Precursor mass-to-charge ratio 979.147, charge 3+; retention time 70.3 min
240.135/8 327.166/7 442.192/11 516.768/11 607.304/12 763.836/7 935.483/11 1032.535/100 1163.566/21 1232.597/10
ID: EGLTFDDVLLEPAASDVMPTQVTTETR
Match confidence: possible
Measured neutral mass: 2934.419 Da
Peak assignments:
m/z 607.304: y5
m/z 935.483: y8
m/z 1032.535: y9
m/z 516.768: y9^2
m/z 1163.566: y10
m/z 1232.597: b11
m/z 240.135: PAA internal
m/z 327.166: PTQ internal
m/z 442.192: PAASD internal

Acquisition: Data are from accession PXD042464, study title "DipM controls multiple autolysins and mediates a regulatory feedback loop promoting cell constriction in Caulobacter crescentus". organism=Caulobacter vibrioides. Conditions of this sample: strain: NA1000 derivative; material: cells; extract: anti-FLAG co-immunoprecipitation after formaldehyde crosslinking. The peptides result from digestion with trypsin. Spectra from Q Exactive Plus, fragmentation method HCD.